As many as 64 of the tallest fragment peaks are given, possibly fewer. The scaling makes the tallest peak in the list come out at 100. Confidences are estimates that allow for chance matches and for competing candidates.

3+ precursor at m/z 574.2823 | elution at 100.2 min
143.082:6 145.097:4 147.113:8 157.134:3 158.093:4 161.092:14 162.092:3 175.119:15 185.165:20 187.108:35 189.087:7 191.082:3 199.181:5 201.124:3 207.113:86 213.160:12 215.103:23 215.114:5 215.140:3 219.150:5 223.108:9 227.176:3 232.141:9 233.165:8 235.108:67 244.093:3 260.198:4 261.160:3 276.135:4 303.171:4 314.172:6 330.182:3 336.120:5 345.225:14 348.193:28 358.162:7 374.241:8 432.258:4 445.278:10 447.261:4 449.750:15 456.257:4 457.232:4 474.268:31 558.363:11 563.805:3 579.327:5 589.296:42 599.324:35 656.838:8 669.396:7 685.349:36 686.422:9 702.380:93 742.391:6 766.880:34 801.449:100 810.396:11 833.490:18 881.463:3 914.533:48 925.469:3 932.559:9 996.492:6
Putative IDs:
1. TSYGDALDRYFSLGR | 99%
Modifications: none; Chemical formula: C76H113N21O25; Calculated mass: 1719.8216 Da; Error: +2.0 ppm; Matched intensity: 25%; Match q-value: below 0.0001; Protein: Uncharacterized protein (HMPREF0397_1326, D5RDP1); Protein positions: 387-401; Protein's organism: Fusobacterium nucleatum
Marked peaks:
143.082 6 ?
145.097 4 ?
147.113 8 ?
157.134 3 ?
158.093 4 y1-NH3
161.092 14 a2
162.092 3 ?
175.119 15 y1
185.165 20 ?
187.108 35 ?
189.087 7 b2
191.082 3 ?
199.181 5 ?
201.124 3 ?
207.113 86 ?
213.160 12 ?
215.103 23 ?
215.114 5 y2-NH3
215.140 3 ?
219.150 5 ?
223.108 9 ?
227.176 3 ?
232.141 9 y2
233.165 8 ?
235.108 67 ?
244.093 3 GDA internal
260.198 4 ?
261.160 3 ?
276.135 4 ?
303.171 4 ?
314.172 6 ?
330.182 3 ?
336.120 5 YGD internal
345.225 14 y3
348.193 28 ?
358.162 7 ?
374.241 8 ?
432.258 4 y4
445.278 10 ?
447.261 4 ?
449.750 15 y7++
456.257 4 ALDR internal
457.232 4 y12+++
474.268 31 ?
558.363 11 ?
563.805 3 y9++
579.327 5 y5
589.296 42 ?
599.324 35 y10++
656.838 8 y11++
669.396 7 ?
685.349 36 y12++
686.422 9 ?
702.380 93 ?
742.391 6 y6
766.880 34 y13++
801.449 100 ?
810.396 11 y14++
833.490 18 ?
881.463 3 y7-NH3
914.533 48 ?
925.469 3 ?
932.559 9 ?
996.492 6 y8-NH3
Another precursor seems to contribute: SFIVLDEIGR [z=2] - b2 235.11, b3 348.19, b4 447.26, y4 474.27, y5 589.30, y6 702.38, y7 801.45, y8 914.53

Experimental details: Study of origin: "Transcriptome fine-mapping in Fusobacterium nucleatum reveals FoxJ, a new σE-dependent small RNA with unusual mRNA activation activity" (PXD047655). The sample was taken from Fusobacterium nucleatum subsp. nucleatum ATCC 23726. Conditions of this sample: strain: ATCC 23726; material: cells; genome: NZ_CP028109.1. Enzyme used for proteolysis: trypsin. Tandem mass spectra were obtained on Orbitrap Fusion by means of HCD fragmentation.